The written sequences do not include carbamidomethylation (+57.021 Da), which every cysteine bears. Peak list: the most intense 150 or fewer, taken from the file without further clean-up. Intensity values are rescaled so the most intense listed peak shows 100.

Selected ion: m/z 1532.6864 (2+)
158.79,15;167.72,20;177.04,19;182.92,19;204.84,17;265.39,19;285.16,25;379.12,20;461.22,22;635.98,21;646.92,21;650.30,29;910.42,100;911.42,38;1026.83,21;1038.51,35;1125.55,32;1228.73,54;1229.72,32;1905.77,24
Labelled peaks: y8 at 910.42, y8 isotope at 911.42, y9 at 1038.51, y10 at 1125.55, y6 at 650.30, b3 at 285.16
Sequences that fit:
* IGNVTYYDSTGQSEYNFSKPYSDETAK (0.60)
Precursor neutral mass: 3063.358 Da

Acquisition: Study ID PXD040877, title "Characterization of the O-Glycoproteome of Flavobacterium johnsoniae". Sample: Flavobacterium johnsoniae UW101. The peptides come from proteins digested with trypsin. Measured on Orbitrap Fusion Lumos.